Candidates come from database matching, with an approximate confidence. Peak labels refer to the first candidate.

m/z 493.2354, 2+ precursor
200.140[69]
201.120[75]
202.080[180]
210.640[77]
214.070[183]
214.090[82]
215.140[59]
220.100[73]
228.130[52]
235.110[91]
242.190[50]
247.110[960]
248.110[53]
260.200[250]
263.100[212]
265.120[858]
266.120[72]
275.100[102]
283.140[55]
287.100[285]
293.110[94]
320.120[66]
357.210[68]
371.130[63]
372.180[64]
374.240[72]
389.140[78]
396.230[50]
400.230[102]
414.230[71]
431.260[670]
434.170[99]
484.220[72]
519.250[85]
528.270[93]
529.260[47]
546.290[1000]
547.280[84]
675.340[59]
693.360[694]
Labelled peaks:
y2 +LK	260.200
y3 +N	374.240
y4 +G	431.260
y5 +D	546.290
y6 +F	693.360
b2 +EY	293.110
y3-NH3	357.210
y4-NH3	414.230
y5-H2O	528.270
y5-NH3	529.260
y6-H2O	675.340
b2-H2O	275.100
a2	265.120
parent-H2O++	484.220
internal DGN	287.100
internal FDGN	434.170
Candidate peptides:
1) EYFDGNLK | secure, 99%
Modifications: none; Formula: C45H64N10O15; Monoisotopic mass: 984.4553 Da; Precursor error: +1.0 ppm; Share of listed intensity explained: 61%; Cleavages seen: 5 of 7; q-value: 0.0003; From protein: Protein disulfide-isomerase A3 (Pdia3, P11598); Measured neutral mass: 984.456 Da; Stretches of unproven order: E1-Y2, L7-K8

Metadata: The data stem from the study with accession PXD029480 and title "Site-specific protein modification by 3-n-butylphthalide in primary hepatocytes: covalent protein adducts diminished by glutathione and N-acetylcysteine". Organism: Rattus norvegicus. The digesting enzyme was trypsin. Tandem mass spectra were obtained on Q Exactive HF-X.